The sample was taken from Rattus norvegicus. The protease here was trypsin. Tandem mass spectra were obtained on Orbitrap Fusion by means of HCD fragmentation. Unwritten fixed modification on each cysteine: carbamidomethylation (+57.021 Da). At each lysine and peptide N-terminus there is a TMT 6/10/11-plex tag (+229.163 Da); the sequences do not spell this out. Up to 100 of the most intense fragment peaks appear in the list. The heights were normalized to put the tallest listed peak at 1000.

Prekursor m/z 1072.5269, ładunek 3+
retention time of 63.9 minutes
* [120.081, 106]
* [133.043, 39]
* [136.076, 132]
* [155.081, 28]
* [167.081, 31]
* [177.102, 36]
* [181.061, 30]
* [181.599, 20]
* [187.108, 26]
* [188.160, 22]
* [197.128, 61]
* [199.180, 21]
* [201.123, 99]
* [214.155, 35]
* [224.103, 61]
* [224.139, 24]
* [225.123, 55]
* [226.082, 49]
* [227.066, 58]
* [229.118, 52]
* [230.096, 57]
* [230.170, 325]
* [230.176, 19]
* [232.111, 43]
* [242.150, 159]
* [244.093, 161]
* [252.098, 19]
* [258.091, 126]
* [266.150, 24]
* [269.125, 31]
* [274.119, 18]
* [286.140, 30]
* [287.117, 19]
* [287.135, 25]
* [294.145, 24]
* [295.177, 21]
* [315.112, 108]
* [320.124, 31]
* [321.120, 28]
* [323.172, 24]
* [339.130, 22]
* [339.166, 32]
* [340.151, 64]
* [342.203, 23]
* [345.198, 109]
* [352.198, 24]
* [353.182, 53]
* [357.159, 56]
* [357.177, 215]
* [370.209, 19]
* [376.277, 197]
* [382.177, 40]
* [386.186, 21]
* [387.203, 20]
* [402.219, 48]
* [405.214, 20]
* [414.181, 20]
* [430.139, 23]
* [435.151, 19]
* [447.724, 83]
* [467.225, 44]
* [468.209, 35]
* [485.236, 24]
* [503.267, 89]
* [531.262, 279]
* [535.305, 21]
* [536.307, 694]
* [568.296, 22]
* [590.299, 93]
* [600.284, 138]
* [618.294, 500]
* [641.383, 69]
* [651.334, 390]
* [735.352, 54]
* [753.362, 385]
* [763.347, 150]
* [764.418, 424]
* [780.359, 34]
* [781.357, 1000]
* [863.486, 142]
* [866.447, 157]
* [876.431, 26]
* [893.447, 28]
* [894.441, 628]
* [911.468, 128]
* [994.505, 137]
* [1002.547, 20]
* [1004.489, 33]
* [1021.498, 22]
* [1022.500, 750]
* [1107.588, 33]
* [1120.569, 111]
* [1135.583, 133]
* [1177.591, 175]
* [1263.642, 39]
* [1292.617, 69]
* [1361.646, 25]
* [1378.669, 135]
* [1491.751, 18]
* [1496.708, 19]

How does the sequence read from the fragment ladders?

The neutral mass is 3214.559 Da for the 3+ precursor at m/z 1072.5269.

Beginning at water plus a proton (19.018), read the y ions from the C-terminus:
y1 376.277: +357.259 = K(+229.16)
y2 536.307: +160.030 = C(+57.02)
y3 651.334: +115.027 = D
y4 764.418: +113.084 = L/I
y5 863.486: +99.068 = V
y7 1120.569: +257.083 = possibly C(+57.02) + P, or E + Q (order not shown)
y8 1177.591: +57.022 = G
y9 1292.617: +115.026 = D
y11 1496.708: +204.091 = possibly F + G (order not shown)
Going from the last y ion to the whole peptide (MH+): 1718.86 = a stretch that the mass alone does not identify

Starting from a proton (1.007), the b series reads from the N-terminus:
b1 345.198: +344.191 = D with the terminal +229.16
b2 402.219: +57.021 = G
b3 531.262: +129.043 = E
b4 618.294: +87.032 = S
b5 781.357: +163.063 = Y
b6 894.441: +113.084 = L/I
b7 1022.500: +128.059 = Q
b8 1135.583: +113.083 = L/I
b9 1263.642: +128.059 = Q
b10 1378.669: +115.027 = D
b11 1491.751: +113.082 = L/I

From b 1491.751, y 1496.708 and the neutral mass: 228.11 = possibly D + L/I, or E + V (order not shown)

Combined: DGESYLQLQDL[228.11][204.091]DG[257.083]VLDCK. These steps give only the mass of each gap. Mass does not tell L from I, so L stands for either.

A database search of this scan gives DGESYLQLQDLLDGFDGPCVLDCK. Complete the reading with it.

The gap of 228.11 is LD, calculated 228.111.
The gap of 204.091 is GF, calculated 204.090.
The gap of 257.083 is PC[Carbamidomethyl], calculated 257.083.
Calculated mass 3214.557 Da; observed 3214.559 Da.

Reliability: high
What each peak is:
ion	m/z
F immonium	120.081
C(cam) immonium	133.043
Y immonium	136.076
int. GP	155.081
int. DL-28	201.123
int. LQ-28	214.155
int. DL	229.118
int. PC-28	230.096
cleaved tag	230.170
int. LQ	242.150
int. QD	244.093
int. PC	258.091
int. LDG	286.140
int. GPC	315.112
int. DGF	320.124
int. DLL	342.203
b_1	345.198
int. PCV	357.159
int. LQD	357.177
int. QLQ	370.209
y_1	376.277
b_2	402.219
int. YLQ	405.214
int. GPCV	414.181
int. DGPC	430.139
int. DGFD	435.151
int. QLQD	485.236
a_3	503.267
b_3	531.262
y_2	536.307
a_4	590.299
b_4-18	600.284
b_4	618.294
y_3	651.334
a_5	753.362
b_5-18	763.347
y_4	764.418
b_5	781.357
y_5	863.486
a_6	866.447
b_6-18	876.431
b_6	894.441
a_7	994.505
b_7-18	1004.489
b_7	1022.500
a_8	1107.588
y_7	1120.569
b_8	1135.583
y_8	1177.591
b_9	1263.642
y_9	1292.617
b_10-17	1361.646
b_10	1378.669
b_11	1491.751
y_11	1496.708